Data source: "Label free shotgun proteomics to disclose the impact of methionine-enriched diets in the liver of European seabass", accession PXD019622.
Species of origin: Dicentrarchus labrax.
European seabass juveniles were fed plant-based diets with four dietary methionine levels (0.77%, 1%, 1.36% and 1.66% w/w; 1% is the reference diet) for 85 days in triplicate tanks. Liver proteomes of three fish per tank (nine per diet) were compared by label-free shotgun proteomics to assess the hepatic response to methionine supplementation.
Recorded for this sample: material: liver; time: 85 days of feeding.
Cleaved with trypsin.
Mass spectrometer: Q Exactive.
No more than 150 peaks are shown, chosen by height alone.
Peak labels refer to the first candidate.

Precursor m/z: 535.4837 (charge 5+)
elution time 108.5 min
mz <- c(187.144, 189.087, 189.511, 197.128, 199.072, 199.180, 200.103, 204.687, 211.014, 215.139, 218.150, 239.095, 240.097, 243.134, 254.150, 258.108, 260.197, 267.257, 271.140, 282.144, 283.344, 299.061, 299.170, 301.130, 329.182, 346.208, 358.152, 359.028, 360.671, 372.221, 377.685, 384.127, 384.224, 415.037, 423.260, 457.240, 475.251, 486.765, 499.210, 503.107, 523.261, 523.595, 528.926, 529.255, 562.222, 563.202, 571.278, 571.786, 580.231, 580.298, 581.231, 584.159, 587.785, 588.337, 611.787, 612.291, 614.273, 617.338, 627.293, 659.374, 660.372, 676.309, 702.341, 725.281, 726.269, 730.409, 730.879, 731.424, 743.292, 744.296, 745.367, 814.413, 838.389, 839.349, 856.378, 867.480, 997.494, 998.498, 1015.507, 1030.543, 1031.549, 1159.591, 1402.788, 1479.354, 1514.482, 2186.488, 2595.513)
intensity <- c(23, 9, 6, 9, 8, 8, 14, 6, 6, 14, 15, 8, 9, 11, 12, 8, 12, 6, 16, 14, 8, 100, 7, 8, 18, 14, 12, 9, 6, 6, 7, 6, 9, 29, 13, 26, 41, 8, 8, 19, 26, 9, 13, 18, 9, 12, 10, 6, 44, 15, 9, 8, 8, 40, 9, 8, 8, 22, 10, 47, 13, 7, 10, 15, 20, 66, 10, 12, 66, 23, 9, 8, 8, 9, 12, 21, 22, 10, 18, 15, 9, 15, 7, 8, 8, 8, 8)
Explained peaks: 617.338 (y5), 997.494 (b10-H2O), 867.480 (y7), 1015.507 (b10), 271.140 (b3), 580.298 (y9²⁺), 1159.591 (y9), 1030.543 (y8), 423.260 (y3), 260.197 (y2), 998.498 (b10-H2O iso1), 730.879 (y12²⁺), 1031.549 (y8 iso1), 384.224 (b4)
Assignment: AAQLVDKDSSVVSTLEYHLGHYLK (prob. 0.90)
Theoretical neutral mass: 2672.3810 Da; Precursor mass error: +0.4 ppm; Explained intensity: 15%; Backbone bonds with an ion: 10 of 23; Protein: BOS complex subunit NCLN (ncln, A0A8P4GIH9)